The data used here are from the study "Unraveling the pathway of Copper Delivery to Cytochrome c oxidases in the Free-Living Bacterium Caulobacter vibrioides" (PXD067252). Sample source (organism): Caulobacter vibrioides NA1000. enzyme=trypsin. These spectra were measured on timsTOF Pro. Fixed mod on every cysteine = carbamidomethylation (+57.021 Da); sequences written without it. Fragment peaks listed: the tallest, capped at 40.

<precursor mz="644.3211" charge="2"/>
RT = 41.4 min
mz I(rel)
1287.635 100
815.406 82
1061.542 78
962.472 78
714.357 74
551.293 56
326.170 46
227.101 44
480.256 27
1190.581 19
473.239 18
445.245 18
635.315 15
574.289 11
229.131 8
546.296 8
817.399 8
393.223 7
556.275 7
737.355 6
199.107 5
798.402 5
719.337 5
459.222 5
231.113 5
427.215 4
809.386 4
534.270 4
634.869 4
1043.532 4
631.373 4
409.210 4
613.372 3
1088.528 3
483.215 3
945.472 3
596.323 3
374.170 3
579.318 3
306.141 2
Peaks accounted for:
a2 199.11
b2 227.10
y2-NH3 229.13
b3 326.17
y3 393.22
a4 445.25
b4 473.24
y4 480.26
y5-NH3 534.27
a5 546.30
y5 551.29
b5-H2O 556.28
b5 574.29
prec-H2O 2+ 635.32
y6 714.36
b6-H2O 719.34
b6 737.36
y7 815.41
y8 962.47
y9-H2O 1043.53
y9 1061.54
y10 1190.58
prec 1287.64
Peptide call: PEVFTYASFAR [0.99]
PTMs: none; Calculated monoisotopic mass: 1286.6295 Da; Precursor error: -1.5 ppm; Share of listed intensity explained: 92%; Backbone bonds with an ion: 8 of 10; Protein match: TonB-dependent receptor (CCNA_03444, A0A0H3CDA5); Residues: 559-569; Measured neutral mass: 1286.628 Da; Termini: one end was not made by the enzyme; Order not fixed by the main ion series: F9-R11